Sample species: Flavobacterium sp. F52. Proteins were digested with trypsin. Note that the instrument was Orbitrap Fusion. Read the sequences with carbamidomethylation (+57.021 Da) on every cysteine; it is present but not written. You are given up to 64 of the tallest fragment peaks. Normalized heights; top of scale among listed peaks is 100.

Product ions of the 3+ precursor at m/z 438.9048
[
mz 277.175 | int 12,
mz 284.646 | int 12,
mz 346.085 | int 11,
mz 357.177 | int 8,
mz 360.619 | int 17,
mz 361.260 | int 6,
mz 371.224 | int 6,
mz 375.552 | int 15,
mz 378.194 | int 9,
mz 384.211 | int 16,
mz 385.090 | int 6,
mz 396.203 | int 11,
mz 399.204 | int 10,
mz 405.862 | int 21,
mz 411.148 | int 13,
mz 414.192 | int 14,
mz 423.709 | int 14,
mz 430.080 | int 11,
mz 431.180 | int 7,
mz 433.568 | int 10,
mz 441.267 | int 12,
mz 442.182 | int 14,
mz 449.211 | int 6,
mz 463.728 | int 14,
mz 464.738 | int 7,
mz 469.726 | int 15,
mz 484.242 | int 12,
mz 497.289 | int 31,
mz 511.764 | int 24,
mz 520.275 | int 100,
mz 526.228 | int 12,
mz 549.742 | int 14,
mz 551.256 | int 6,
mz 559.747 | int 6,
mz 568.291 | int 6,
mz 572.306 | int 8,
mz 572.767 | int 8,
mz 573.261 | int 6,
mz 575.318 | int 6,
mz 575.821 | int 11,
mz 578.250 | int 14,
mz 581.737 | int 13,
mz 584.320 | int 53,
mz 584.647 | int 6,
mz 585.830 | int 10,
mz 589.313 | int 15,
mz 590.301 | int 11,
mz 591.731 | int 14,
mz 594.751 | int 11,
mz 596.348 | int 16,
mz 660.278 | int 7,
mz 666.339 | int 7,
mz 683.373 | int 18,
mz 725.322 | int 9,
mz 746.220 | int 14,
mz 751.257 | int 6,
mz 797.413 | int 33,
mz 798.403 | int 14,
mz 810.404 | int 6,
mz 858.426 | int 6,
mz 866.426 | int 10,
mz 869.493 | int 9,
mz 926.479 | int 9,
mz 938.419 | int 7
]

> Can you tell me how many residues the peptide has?
10 residues.

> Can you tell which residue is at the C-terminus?
Arginine, symbol R.

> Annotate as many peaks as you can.
497.289 -> y4 | 683.373 -> y5 +W | 797.413 -> y6 +N | 399.204 -> y6^2 | 463.728 -> y7^2 +E | 520.275 -> y8^2 +L | 584.320 -> y9^2 +K | 666.339 -> y5-17 | 511.764 -> y8-17^2 | 575.318 -> y9-18^2 | 575.821 -> y9-17^2 | 858.426 -> b7-17 | 361.260 -> a3 | 357.177 -> internal-LEN | 371.224 -> internal-KLE

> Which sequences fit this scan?
FKLENWGHKR
ID confidence: secure, 99%

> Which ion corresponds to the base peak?
The peak at m/z 520.275 is y8^2: the last 8 residues (LENWGHKR), charge 2+.

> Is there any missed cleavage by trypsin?
Number missed: 2, directly after K2 and K9.

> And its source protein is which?
Glycosyl transferase family 2 (BB050_00139, A0AAC9GGC1, Flavobacterium anhuiense), residues 201 to 210.